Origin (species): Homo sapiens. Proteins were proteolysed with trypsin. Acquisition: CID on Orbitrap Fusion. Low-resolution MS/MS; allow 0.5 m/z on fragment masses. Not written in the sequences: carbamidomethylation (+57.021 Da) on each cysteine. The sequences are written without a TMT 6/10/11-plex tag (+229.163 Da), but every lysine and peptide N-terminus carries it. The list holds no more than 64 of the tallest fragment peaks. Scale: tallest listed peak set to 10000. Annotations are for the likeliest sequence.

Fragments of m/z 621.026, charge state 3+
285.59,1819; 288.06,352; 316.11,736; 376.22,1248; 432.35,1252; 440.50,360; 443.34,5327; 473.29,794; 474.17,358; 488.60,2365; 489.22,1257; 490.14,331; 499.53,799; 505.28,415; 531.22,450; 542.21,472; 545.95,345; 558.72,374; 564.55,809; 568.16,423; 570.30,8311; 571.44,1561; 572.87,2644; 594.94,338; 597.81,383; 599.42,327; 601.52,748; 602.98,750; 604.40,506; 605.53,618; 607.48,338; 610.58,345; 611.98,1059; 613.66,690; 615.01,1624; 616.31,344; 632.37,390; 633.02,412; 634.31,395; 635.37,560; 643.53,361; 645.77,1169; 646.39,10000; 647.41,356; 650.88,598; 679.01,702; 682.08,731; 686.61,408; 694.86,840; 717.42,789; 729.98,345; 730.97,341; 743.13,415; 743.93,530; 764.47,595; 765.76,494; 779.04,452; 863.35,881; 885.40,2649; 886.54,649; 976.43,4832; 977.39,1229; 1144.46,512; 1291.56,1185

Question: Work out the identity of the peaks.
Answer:
m/z 285.59: y3++
m/z 376.22: y1
m/z 432.35: b6++
m/z 443.34: y6++
m/z 473.29: y2
m/z 488.60: b7++
m/z 570.30: y3
m/z 571.44: y3 iso1
m/z 572.87: b9++
m/z 615.01: prec-H2O+++
m/z 646.39: b10++
m/z 694.86: b11++
m/z 717.42: y4
m/z 863.35: b6
m/z 885.40: y6
m/z 886.54: y6 iso1
m/z 976.43: b7
m/z 977.39: b7 iso1
m/z 1144.46: b9
m/z 1291.56: b10

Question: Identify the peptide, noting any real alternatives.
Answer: EYGANVLPAFPPK (very high, 99%)

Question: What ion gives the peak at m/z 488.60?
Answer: That's b7++ at m/z 488.60, in other words the first 7 residues (EYGANVL), charge 2+.

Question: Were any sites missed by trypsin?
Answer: No site was missed.